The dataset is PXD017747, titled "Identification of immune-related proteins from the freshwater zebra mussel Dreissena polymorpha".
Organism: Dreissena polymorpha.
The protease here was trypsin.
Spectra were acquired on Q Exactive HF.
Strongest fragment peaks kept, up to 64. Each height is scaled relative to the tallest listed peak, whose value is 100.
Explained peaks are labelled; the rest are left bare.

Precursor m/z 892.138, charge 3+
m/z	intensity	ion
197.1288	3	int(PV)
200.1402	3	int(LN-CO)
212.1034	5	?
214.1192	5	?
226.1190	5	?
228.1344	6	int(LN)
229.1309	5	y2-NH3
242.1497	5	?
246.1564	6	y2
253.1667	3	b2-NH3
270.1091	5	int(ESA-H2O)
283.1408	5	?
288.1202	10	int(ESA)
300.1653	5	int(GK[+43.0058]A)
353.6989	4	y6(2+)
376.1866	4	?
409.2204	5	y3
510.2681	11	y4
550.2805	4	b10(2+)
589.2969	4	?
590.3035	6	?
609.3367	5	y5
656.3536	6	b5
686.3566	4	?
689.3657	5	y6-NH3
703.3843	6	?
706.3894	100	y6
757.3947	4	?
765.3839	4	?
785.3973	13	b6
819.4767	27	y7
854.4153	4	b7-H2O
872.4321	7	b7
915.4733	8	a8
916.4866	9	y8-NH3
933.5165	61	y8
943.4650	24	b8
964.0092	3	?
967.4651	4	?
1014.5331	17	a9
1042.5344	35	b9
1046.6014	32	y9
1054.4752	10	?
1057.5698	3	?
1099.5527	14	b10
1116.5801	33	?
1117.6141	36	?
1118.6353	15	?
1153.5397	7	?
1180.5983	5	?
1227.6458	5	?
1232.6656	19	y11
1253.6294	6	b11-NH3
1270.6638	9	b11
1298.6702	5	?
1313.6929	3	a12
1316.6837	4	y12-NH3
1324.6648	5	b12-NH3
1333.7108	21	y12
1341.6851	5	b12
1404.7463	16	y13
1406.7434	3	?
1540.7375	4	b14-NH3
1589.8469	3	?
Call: IREAWESAVGK[+43.0058]ATDALNLPVTYAR
How sure: 0.90
Other candidates: nothing close
Modifications: carbamylation on K11 | Theoretical neutral mass: 2673.3875 Da | Matched intensity: 74% | Backbone bonds with an ion: 17 of 23 | Measured neutral mass: 2673.392 Da | Residues the ladder does not order: I1-W5, D14-A15, A23-R24